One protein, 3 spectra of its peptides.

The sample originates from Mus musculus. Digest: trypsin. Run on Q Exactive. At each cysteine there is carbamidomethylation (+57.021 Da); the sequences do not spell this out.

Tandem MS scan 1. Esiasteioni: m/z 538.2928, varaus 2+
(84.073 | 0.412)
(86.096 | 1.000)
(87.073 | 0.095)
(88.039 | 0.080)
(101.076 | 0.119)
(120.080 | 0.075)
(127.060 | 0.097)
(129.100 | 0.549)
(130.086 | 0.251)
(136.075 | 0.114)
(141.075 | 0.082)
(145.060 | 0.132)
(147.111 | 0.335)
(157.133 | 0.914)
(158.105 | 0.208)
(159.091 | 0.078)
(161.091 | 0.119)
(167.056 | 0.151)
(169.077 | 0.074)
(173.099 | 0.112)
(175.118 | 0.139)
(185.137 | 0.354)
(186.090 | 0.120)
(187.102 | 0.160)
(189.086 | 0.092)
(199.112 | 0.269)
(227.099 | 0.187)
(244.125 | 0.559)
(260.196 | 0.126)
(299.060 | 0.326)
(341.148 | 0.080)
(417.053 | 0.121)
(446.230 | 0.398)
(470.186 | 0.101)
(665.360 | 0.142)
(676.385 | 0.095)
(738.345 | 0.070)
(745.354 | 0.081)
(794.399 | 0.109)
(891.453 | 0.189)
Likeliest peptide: ALPENEFKK
Certainty: almost certain
Assignments: 86.096: imm. L/I, 120.080: imm. F, 130.086: y1-NH3, 147.111: y1, 157.133: a2, 446.230: y7++, 470.186: int(PENE), 665.360: y5, 794.399: y6, 891.453: y7

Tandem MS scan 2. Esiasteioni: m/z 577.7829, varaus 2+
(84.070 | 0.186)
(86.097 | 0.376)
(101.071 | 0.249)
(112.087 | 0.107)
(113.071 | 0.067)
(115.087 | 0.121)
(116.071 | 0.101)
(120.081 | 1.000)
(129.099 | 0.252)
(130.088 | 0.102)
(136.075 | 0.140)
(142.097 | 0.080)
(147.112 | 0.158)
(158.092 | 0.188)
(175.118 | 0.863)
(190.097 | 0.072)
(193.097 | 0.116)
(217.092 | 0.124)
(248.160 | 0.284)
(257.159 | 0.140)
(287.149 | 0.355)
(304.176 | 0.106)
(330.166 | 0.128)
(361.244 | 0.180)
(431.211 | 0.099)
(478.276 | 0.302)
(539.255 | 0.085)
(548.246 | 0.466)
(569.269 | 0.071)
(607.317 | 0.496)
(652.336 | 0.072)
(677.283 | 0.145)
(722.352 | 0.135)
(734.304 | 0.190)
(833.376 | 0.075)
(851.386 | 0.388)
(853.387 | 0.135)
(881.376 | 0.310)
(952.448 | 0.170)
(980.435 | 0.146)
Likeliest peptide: FREDEGFVR
Certainty: almost certain
Assignments: 112.087: imm. R-NH3, 120.081: imm. F, 158.092: y1-NH3, 175.118: y1, 257.159: y2-NH3, 287.149: b2-NH3, 304.176: b2, 478.276: y4, 548.246: b4, 569.269: p-NH3++, 607.317: y5, 677.283: b5, 734.304: b6, 833.376: y7-H2O, 851.386: y7, 853.387: a7, 881.376: b7, 952.448: a8, 980.435: b8

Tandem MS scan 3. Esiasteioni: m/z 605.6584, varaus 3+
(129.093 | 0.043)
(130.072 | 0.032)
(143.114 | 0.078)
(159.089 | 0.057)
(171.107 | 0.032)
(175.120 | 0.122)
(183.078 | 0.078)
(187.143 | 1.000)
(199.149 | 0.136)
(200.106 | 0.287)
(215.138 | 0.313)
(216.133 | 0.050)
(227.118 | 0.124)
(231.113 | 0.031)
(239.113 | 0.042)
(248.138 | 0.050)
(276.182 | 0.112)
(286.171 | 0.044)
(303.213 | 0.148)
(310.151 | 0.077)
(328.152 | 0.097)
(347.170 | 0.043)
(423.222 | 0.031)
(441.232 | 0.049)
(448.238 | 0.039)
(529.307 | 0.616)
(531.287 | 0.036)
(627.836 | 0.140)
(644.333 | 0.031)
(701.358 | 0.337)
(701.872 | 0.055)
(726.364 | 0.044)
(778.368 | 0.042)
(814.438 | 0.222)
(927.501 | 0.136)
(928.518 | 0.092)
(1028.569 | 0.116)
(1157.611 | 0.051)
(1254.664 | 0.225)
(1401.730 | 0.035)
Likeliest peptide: TLAQFPETLLGDPEKR
Certainty: almost certain
Assignments: 175.120: y1, 187.143: a2, 215.138: b2, 303.213: y2, 347.170: int(AQF), 441.232: int(PETL), 529.307: y4, 627.836: y11++, 644.333: y5, 701.358: y6, 814.438: y7, 1028.569: y9, 1157.611: y10, 1254.664: y11, 1401.730: y12

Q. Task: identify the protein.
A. Potassium voltage-gated channel subfamily A member 4 (Kcna4, Q61423).

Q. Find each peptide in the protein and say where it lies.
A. TLAQFPETLLGDPEKR (194-209), FREDEGFVR (270-278), ALPENEFKK (284-292).

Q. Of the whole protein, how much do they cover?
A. 34 of 654 residues; coverage 5%.